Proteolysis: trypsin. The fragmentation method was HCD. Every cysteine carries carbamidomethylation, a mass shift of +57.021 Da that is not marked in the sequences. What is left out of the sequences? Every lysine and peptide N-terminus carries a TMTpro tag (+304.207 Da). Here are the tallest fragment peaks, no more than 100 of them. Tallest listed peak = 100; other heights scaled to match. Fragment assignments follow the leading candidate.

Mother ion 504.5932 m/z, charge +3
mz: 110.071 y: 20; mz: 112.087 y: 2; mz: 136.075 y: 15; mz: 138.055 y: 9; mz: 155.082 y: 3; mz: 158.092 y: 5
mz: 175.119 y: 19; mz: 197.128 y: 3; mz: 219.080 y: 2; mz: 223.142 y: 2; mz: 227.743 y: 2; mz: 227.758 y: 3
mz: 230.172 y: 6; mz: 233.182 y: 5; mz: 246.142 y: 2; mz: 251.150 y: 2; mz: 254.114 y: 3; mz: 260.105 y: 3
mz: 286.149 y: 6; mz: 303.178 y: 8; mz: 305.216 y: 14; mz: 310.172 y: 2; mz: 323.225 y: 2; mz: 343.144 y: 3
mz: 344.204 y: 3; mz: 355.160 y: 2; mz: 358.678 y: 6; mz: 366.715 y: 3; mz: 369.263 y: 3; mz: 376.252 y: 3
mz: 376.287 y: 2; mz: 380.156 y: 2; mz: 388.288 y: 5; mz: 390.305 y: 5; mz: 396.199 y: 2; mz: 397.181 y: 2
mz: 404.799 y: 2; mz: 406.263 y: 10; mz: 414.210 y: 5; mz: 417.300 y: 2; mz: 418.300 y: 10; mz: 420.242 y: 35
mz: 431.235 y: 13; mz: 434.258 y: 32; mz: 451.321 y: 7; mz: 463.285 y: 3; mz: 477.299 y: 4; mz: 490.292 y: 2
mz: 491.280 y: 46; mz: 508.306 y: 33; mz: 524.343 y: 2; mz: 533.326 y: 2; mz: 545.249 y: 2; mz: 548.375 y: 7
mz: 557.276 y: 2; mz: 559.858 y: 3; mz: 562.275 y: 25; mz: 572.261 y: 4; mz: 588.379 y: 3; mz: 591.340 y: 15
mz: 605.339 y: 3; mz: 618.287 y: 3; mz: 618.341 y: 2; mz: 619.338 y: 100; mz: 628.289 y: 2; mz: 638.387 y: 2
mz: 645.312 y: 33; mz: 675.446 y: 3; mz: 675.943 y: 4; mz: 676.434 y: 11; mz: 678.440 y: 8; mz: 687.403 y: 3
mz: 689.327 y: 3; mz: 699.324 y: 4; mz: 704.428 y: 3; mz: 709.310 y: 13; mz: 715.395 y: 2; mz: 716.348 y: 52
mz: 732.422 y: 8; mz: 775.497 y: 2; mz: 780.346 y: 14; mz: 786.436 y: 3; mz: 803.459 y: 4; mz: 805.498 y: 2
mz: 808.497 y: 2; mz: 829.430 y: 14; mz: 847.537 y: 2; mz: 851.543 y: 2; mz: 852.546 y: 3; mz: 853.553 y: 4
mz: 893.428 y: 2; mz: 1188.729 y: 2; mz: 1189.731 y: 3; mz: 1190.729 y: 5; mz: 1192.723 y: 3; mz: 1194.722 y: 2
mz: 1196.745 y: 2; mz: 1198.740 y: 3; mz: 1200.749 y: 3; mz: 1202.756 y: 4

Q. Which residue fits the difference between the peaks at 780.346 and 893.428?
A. The peaks are 113.082 apart, matching leucine or isoleucine (L/I) with residue mass 113.084.

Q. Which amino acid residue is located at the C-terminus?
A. Arginine (R)

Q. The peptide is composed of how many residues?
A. Its length is 10 residues.

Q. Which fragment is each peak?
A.
175.119 y1 +R
303.178 y2 +Q
431.235 y3 +Q
562.275 y4 +M
709.310 y5 +M[Oxidation]
355.160 y5^2
780.346 y6 +A
893.428 y7 +I
420.242 b1 +D
491.280 b2 +A
619.338 b3 +Q
732.422 b4 +I
803.459 b5 +A
158.092 y1-NH3
286.149 y2-NH3
414.210 y3-NH3
545.249 y4-NH3
645.312 y5-CH4SO
716.348 y6-CH4SO
829.430 y7-CH4SO
715.395 b4-NH3
786.436 b5-NH3
463.285 a2
591.340 a3
704.428 a4
219.080 internal AM[Oxidation]
260.105 internal MQ
112.087 imm R-NH3
305.216 whole tag

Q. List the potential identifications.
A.
1. DAQIAM[Oxidation]MQQR | 0.99

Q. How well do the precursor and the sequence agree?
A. The mass error is +1.4 ppm, as the calculated m/z is 504.5925.